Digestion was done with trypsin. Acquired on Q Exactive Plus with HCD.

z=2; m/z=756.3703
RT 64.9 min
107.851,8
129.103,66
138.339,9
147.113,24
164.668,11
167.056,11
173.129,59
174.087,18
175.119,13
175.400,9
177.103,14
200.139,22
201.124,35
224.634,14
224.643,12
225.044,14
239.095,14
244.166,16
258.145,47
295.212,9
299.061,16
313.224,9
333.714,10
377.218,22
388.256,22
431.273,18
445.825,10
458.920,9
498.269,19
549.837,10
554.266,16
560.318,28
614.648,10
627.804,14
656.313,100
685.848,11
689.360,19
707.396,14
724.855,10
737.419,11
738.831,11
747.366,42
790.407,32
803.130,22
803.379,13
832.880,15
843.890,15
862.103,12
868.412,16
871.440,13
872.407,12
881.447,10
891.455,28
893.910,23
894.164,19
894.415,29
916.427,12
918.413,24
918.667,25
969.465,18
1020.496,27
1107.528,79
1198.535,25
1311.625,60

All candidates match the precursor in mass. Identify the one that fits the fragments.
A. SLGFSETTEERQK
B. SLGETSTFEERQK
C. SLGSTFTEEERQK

Option: A; peptide: SLGFSETTEERQK. Matching b and y ions: 14 for A, 9 for B and 9 for C.

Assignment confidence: secure
What each peak is:
129.10,y1-H2O
147.11,y1
173.13,a2
201.12,b2
258.15,b3
431.27,y3
554.27,y9 2+
560.32,y4
627.80,y10 2+
656.31,y11 2+
689.36,y5
747.37,precursor-H2O 2+
790.41,y6
891.46,y7
1020.50,y8
1107.53,y9
1311.63,y11